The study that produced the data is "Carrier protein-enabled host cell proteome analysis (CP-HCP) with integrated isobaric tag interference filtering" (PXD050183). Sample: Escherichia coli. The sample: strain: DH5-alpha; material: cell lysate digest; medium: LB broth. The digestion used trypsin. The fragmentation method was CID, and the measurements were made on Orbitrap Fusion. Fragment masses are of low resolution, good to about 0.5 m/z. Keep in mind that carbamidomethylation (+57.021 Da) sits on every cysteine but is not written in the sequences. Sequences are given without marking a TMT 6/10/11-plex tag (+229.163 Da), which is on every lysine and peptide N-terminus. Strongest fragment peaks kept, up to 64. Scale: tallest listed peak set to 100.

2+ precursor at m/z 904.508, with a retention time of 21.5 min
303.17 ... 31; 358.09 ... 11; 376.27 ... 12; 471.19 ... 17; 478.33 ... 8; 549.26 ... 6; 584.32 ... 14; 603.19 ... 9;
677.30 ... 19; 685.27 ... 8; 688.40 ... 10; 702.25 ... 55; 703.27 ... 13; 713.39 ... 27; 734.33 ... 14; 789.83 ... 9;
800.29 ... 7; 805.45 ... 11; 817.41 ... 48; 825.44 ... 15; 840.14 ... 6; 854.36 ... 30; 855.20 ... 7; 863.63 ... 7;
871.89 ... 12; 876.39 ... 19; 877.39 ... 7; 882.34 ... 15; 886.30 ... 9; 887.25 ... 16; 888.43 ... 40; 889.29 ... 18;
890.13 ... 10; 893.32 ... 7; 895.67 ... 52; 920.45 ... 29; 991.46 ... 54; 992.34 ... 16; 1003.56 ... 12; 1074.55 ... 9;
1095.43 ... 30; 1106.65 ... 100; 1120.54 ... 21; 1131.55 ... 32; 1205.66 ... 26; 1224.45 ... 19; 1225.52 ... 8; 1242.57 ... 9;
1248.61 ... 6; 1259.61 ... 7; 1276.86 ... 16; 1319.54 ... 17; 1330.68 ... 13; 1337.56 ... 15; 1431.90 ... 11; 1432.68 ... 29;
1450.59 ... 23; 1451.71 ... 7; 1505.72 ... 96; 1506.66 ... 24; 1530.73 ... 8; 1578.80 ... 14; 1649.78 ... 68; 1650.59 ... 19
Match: FTAQGADAEQALK (confidence 0.99)
Chemical formula: C74[13C]8H132N18[15N]2O25 | Theoretical neutral mass: 1806.9882 Da | Matched intensity: 37% | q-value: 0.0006 | Taxon: Escherichia coli | Measured neutral mass: 1807.001 Da
Matched peaks: y1 at 376.27 | b2 at 478.33 | b3 at 549.26 | b4 at 677.30 | y4 at 688.40 | b5 at 734.33 | y5-NH3 at 800.29 | b6 at 805.45 | y5 at 817.41 | y6 at 888.43 | y6 isotope at 889.29 | p-H2O 2+ at 895.67 | b7 at 920.45 | b8 at 991.46 | b8 isotope at 992.34 | y7 at 1003.56 | y8 at 1074.55 | b9 at 1120.54 | y9 at 1131.55 | y10-NH3 at 1242.57 | b10 at 1248.61 | y10 at 1259.61 | b11 at 1319.54 | y11 at 1330.68 | b12 at 1432.68